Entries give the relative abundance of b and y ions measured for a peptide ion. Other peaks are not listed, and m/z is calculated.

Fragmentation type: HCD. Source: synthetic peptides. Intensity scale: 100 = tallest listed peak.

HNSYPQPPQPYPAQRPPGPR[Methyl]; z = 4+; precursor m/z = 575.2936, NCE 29
m_z:252.1091; h:6; annotation:b_2+
m_z:300.1323; h:3; annotation:b_5++
m_z:339.1411; h:2; annotation:b_3+
m_z:364.1616; h:4; annotation:b_6++
m_z:412.6879; h:2; annotation:b_7++
m_z:417.2315; h:1; annotation:y_11+++
m_z:492.2686; h:5; annotation:y_13+++
m_z:495.2856; h:12; annotation:y_9++
m_z:502.2045; h:21; annotation:b_4+
m_z:524.6196; h:100; annotation:y_14+++
m_z:537.3143; h:2; annotation:y_5+
m_z:576.8173; h:2; annotation:y_10++
m_z:599.2573; h:3; annotation:b_5+
m_z:625.3436; h:63; annotation:y_11++
m_z:689.3729; h:6; annotation:y_12++
m_z:727.3158; h:33; annotation:b_6+
m_z:737.8993; h:51; annotation:y_13++
m_z:786.4257; h:31; annotation:y_14++

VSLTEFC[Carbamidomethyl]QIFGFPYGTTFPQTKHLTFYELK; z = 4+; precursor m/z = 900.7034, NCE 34
m_z:147.1128; h:30; annotation:y_1+
m_z:187.1077; h:15; annotation:b_2+
m_z:260.1969; h:41; annotation:y_2+
m_z:389.2395; h:18; annotation:y_3+
m_z:552.3028; h:32; annotation:y_4+
m_z:699.3712; h:26; annotation:y_5+
m_z:724.3773; h:37; annotation:y_18+++
m_z:752.9116; h:56; annotation:y_12++
m_z:800.4189; h:38; annotation:y_6+
m_z:826.4457; h:27; annotation:y_13++
m_z:837.3811; h:19; annotation:b_7+
m_z:876.9696; h:12; annotation:y_14++
m_z:913.5029; h:19; annotation:y_7+
m_z:927.4935; h:19; annotation:y_15++
m_z:956.0042; h:57; annotation:y_16++
m_z:965.4397; h:29; annotation:b_8+
m_z:1037.5359; h:45; annotation:y_17++
m_z:1050.5619; h:48; annotation:y_8+
m_z:1086.0623; h:100; annotation:y_18++
m_z:1178.6569; h:17; annotation:y_9+
m_z:1188.1072; h:11; annotation:y_20++
m_z:1261.6414; h:16; annotation:y_21++
m_z:1504.8158; h:83; annotation:y_12+

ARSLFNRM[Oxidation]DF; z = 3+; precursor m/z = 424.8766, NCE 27
m_z:166.0863; h:24; annotation:y_1+
m_z:228.1455; h:4; annotation:b_2+
m_z:281.1132; h:4; annotation:y_2+
m_z:315.1775; h:17; annotation:b_3+
m_z:423.2407; h:23; annotation:b_7++
m_z:428.2616; h:85; annotation:b_4+
m_z:496.7584; h:16; annotation:b_8++
m_z:554.2719; h:100; annotation:b_9++
m_z:575.3300; h:15; annotation:b_5+
m_z:584.2497; h:11; annotation:y_4+
m_z:689.3729; h:2; annotation:b_6+
m_z:698.2927; h:30; annotation:y_5+
m_z:845.3610; h:4; annotation:y_6+

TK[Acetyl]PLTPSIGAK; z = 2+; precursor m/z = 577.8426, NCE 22
m_z:272.1605; h:58; annotation:b_2+
m_z:442.2660; h:9; annotation:y_9++
m_z:527.3188; h:2; annotation:y_10++
m_z:572.3402; h:3; annotation:y_6+
m_z:673.3879; h:2; annotation:y_7+
m_z:786.4720; h:1; annotation:y_8+
m_z:883.5247; h:100; annotation:y_9+

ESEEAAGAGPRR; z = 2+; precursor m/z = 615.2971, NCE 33
m_z:175.1190; h:26; annotation:y_1+
m_z:217.0819; h:6; annotation:b_2+
m_z:346.1245; h:4; annotation:b_3+
m_z:378.2172; h:39; annotation:y_8++
m_z:442.7385; h:35; annotation:y_9++
m_z:507.2598; h:5; annotation:y_10++
m_z:550.7758; h:100; annotation:y_11++
m_z:613.3528; h:11; annotation:y_6+
m_z:684.3900; h:7; annotation:y_7+
m_z:755.4271; h:6; annotation:y_8+
m_z:1055.4752; h:19; annotation:b_11+

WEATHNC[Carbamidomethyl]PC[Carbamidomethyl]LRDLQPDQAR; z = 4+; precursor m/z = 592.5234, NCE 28
m_z:175.1190; h:3; annotation:y_1+
m_z:293.6508; h:20; annotation:y_5++
m_z:316.1292; h:12; annotation:b_2+
m_z:370.1616; h:2; annotation:b_6++
m_z:374.2146; h:15; annotation:y_3+
m_z:489.2416; h:7; annotation:y_4+
m_z:490.2490; h:5; annotation:y_12+++
m_z:549.7861; h:3; annotation:y_9++
m_z:586.2944; h:78; annotation:y_5+
m_z:594.5997; h:3; annotation:b_14+++
m_z:606.3282; h:7; annotation:y_10++
m_z:627.2932; h:23; annotation:y_15+++
m_z:660.9758; h:17; annotation:y_16+++
m_z:684.6548; h:85; annotation:y_17+++
m_z:686.3435; h:7; annotation:y_11++
m_z:714.3529; h:3; annotation:y_6+
m_z:727.6690; h:100; annotation:y_18+++
m_z:734.8699; h:72; annotation:y_12++
m_z:770.8246; h:5; annotation:b_12++
m_z:814.8853; h:18; annotation:y_13++
m_z:827.3666; h:15; annotation:b_13++
m_z:871.9067; h:22; annotation:y_14++
m_z:891.3959; h:10; annotation:b_14++
m_z:940.4362; h:5; annotation:y_15++

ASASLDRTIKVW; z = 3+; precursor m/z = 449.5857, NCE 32
m_z:159.0764; h:77; annotation:b_2+
m_z:205.0972; h:100; annotation:y_1+
m_z:304.1656; h:58; annotation:y_2+
m_z:401.7503; h:10; annotation:y_6++
m_z:432.2605; h:17; annotation:y_3+
m_z:459.2638; h:12; annotation:y_7++
m_z:515.8058; h:17; annotation:y_8++
m_z:559.3218; h:69; annotation:y_9++
m_z:571.8300; h:7; annotation:b_11++
m_z:594.8404; h:74; annotation:y_10++
m_z:638.3564; h:46; annotation:y_11++
m_z:802.4934; h:7; annotation:y_6+
m_z:915.4894; h:4; annotation:b_9+
m_z:917.5203; h:13; annotation:y_7+
m_z:1030.6044; h:5; annotation:y_8+
m_z:1117.6365; h:12; annotation:y_9+

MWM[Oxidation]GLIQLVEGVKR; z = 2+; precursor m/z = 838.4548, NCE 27
m_z:175.1190; h:22; annotation:y_1+
m_z:303.2139; h:22; annotation:y_2+
m_z:318.1271; h:22; annotation:b_2+
m_z:459.3038; h:33; annotation:y_4+
m_z:465.1625; h:22; annotation:b_3+
m_z:522.1840; h:11; annotation:b_4+
m_z:588.3464; h:33; annotation:y_5+
m_z:635.2680; h:33; annotation:b_5+
m_z:679.8948; h:78; annotation:y_12++
m_z:687.4148; h:33; annotation:y_6+
m_z:748.3521; h:33; annotation:b_6+
m_z:772.9345; h:22; annotation:y_13++
m_z:800.4988; h:33; annotation:y_7+
m_z:928.5574; h:100; annotation:y_8+
m_z:1041.6415; h:100; annotation:y_9+
m_z:1211.7471; h:78; annotation:y_11+
m_z:1358.7825; h:33; annotation:y_12+

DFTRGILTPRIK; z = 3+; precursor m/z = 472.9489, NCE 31
m_z:147.1128; h:11; annotation:y_1+
m_z:257.1790; h:16; annotation:y_4++
m_z:260.1969; h:3; annotation:y_2+
m_z:263.1026; h:6; annotation:b_2+
m_z:289.1401; h:2; annotation:b_5++
m_z:307.7029; h:7; annotation:y_5++
m_z:345.6821; h:4; annotation:b_6++
m_z:364.2449; h:4; annotation:y_6++
m_z:402.2242; h:3; annotation:b_7++
m_z:416.2980; h:3; annotation:y_3+
m_z:452.7480; h:7; annotation:b_8++
m_z:513.3508; h:100; annotation:y_4+
m_z:520.2514; h:2; annotation:b_4+
m_z:527.3482; h:2; annotation:y_9++
m_z:577.2729; h:12; annotation:b_5+
m_z:577.8720; h:57; annotation:y_10++
m_z:579.3250; h:6; annotation:b_10++
m_z:614.3984; h:41; annotation:y_5+
m_z:635.8669; h:3; annotation:b_11++
m_z:651.4062; h:6; annotation:y_11++
m_z:690.3569; h:43; annotation:b_6+
m_z:727.4825; h:18; annotation:y_6+
m_z:803.4410; h:26; annotation:b_7+
m_z:904.4887; h:3; annotation:b_8+

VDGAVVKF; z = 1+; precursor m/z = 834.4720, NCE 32
m_z:215.1026; h:2; annotation:b_2+
m_z:272.1241; h:14; annotation:b_3+
m_z:294.1812; h:38; annotation:y_2+
m_z:343.1612; h:100; annotation:b_4+
m_z:393.2496; h:16; annotation:y_3+
m_z:442.2296; h:61; annotation:b_5+
m_z:492.3181; h:4; annotation:y_4+
m_z:541.2980; h:10; annotation:b_6+
m_z:620.3766; h:11; annotation:y_6+
m_z:735.4036; h:3; annotation:y_7+

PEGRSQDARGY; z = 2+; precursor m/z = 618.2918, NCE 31
m_z:182.0812; h:2; annotation:y_1+
m_z:227.1026; h:4; annotation:b_2+
m_z:239.1026; h:3; annotation:y_2+
m_z:395.2037; h:2; annotation:y_3+
m_z:440.2252; h:4; annotation:b_4+
m_z:466.2408; h:100; annotation:y_4+
m_z:476.7334; h:2; annotation:y_8++
m_z:499.2441; h:18; annotation:b_9++
m_z:505.2441; h:77; annotation:y_9++
m_z:527.7549; h:3; annotation:b_10++
m_z:569.7654; h:3; annotation:y_10++
m_z:709.3264; h:2; annotation:y_6+
m_z:770.3428; h:80; annotation:b_7+
m_z:796.3584; h:5; annotation:y_7+

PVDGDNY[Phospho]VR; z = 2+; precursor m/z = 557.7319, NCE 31
m_z:175.1190; h:13; annotation:y_1+
m_z:197.1284; h:20; annotation:b_2+
m_z:274.1874; h:3; annotation:y_2+
m_z:312.1554; h:11; annotation:b_3+
m_z:484.2038; h:3; annotation:b_5+
m_z:517.2170; h:3; annotation:y_3+
m_z:631.2599; h:21; annotation:y_4+
m_z:746.2869; h:6; annotation:y_5+
m_z:803.3083; h:41; annotation:y_6+
m_z:841.2764; h:1; annotation:b_7+
m_z:918.3353; h:100; annotation:y_7+
m_z:1017.4037; h:30; annotation:y_8+

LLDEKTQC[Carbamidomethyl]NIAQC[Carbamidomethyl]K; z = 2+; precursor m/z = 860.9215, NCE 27
m_z:147.1128; h:9; annotation:y_1+
m_z:227.1754; h:14; annotation:b_2+
m_z:307.1435; h:69; annotation:y_2+
m_z:342.2024; h:21; annotation:b_3+
m_z:435.2020; h:32; annotation:y_3+
m_z:471.2449; h:30; annotation:b_4+
m_z:506.2391; h:78; annotation:y_4+
m_z:551.7635; h:2; annotation:b_9++
m_z:599.3399; h:23; annotation:b_5+
m_z:619.3232; h:10; annotation:y_5+
m_z:625.8026; h:27; annotation:y_10++
m_z:643.8241; h:3; annotation:b_11++
m_z:690.3239; h:88; annotation:y_11++
m_z:700.3876; h:22; annotation:b_6+
m_z:707.8534; h:4; annotation:b_12++
m_z:733.3661; h:21; annotation:y_6+
m_z:747.8374; h:80; annotation:y_12++
m_z:787.8687; h:11; annotation:b_13++
m_z:804.3795; h:25; annotation:y_13++
m_z:828.4462; h:14; annotation:b_7+
m_z:893.3968; h:43; annotation:y_7+
m_z:988.4768; h:11; annotation:b_8+
m_z:1021.4554; h:35; annotation:y_8+
m_z:1102.5198; h:11; annotation:b_9+
m_z:1122.5031; h:100; annotation:y_9+
m_z:1215.6038; h:29; annotation:b_10+
m_z:1250.5980; h:18; annotation:y_10+
m_z:1286.6409; h:21; annotation:b_11+
m_z:1379.6406; h:3; annotation:y_11+
m_z:1414.6995; h:15; annotation:b_12+
m_z:1494.6675; h:10; annotation:y_12+

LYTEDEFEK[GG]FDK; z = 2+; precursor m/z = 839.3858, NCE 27
m_z:147.1128; h:10; annotation:y_1+
m_z:262.1397; h:15; annotation:y_2+
m_z:277.1547; h:49; annotation:b_2+
m_z:378.2024; h:18; annotation:b_3+
m_z:409.2082; h:21; annotation:y_3+
m_z:586.2669; h:3; annotation:y_8++
m_z:622.2719; h:3; annotation:b_5+
m_z:650.7882; h:4; annotation:y_9++
m_z:651.3461; h:24; annotation:y_4+
m_z:701.3121; h:48; annotation:y_10++
m_z:751.3145; h:4; annotation:b_6+
m_z:780.3887; h:24; annotation:y_5+
m_z:782.8438; h:27; annotation:y_11++
m_z:927.4570; h:42; annotation:y_6+
m_z:1056.4996; h:30; annotation:y_7+
m_z:1171.5266; h:65; annotation:y_8+
m_z:1269.5634; h:7; annotation:b_9+
m_z:1300.5692; h:46; annotation:y_9+
m_z:1401.6168; h:100; annotation:y_10+
m_z:1531.6587; h:4; annotation:b_11+
m_z:1564.6802; h:5; annotation:y_11+